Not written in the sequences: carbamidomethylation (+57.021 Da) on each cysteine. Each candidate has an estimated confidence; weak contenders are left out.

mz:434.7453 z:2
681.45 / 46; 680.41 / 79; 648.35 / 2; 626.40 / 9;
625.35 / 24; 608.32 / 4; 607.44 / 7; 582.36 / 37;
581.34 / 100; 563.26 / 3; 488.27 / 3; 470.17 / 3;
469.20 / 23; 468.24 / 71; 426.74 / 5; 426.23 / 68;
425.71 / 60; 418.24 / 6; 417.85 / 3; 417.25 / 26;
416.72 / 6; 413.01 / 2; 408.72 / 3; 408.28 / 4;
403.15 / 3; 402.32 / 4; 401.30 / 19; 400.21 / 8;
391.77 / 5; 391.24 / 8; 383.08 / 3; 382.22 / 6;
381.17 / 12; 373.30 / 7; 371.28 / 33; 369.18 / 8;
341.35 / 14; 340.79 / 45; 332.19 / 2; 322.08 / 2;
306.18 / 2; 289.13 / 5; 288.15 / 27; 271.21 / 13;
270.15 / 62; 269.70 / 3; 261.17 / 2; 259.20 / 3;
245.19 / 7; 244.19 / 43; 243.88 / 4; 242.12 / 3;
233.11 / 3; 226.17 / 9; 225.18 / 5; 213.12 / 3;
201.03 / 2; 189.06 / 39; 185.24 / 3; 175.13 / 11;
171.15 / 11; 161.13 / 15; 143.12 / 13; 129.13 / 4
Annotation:
| m/z | ion |
|---|---|
| 244.19 | y2 |
| 381.17 | y3 |
| 468.24 | y4 |
| 581.34 | y5 |
| 680.41 | y6 |
| 340.79 | y6++ |
| 189.06 | b2 |
| 288.15 | b3 |
| 401.30 | b4 |
| 488.27 | b5 |
| 625.35 | b6 |
| 129.13 | y1-H2O |
| 226.17 | y2-H2O |
| 563.26 | y5-H2O |
| 171.15 | b2-H2O |
| 270.15 | b3-H2O |
| 161.13 | a2 |
| 426.23 | p-H2O++ |
| 402.32 | b4 isotope |
| 469.20 | y4 isotope |
| 582.36 | y5 isotope |
| 626.40 | b6 isotope |
| 681.45 | y6 isotope |
Assignment: STVLSHPK
Posterior probability: 99%
Modified residues: none; Formula: C38H65N11O12; Mass error: -6.2 ppm; Matched intensity: 71%; From protein: Glutathione transferase (AB1Y20_017366, A0AB34JK07); Residues: 226-233; Neutral mass: 867.476 Da; Order not fixed by the main ion series: S1-T2, P7-K8

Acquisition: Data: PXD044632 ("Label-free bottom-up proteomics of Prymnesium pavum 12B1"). Species: Prymnesium parvum. Proteolysis was carried out with trypsin. Note that the data were acquired on Orbitrap Fusion with CID fragmentation. MS2 resolution: low (0.5 m/z tolerance).